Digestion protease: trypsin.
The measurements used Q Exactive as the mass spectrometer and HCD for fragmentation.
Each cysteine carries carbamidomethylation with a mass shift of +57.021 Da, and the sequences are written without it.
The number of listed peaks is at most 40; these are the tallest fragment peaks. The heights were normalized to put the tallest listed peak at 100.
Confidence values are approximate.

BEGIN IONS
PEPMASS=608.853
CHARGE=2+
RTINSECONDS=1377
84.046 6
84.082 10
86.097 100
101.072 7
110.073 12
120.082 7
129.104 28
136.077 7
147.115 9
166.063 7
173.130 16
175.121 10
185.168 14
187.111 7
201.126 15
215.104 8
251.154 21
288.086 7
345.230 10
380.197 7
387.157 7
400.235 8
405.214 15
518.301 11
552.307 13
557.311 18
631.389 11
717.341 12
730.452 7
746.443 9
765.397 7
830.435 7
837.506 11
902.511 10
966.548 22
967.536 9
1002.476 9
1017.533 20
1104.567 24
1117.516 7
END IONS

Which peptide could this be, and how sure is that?
1) LHENLPIPQR, 99%

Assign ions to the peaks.
immonium L/I = 86.097 | y8 = 966.548 | b2 = 251.154 | y9++ = 552.307 | immonium H = 110.073 | y7 = 837.506 | y1 = 175.121 | y3 = 400.235 | immonium Q = 101.072 | b3 = 380.197 | immonium E-H2O = 84.046

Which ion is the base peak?
mz=86.097; ion=immonium L/I; description=the immonium ion of leucine or isoleucine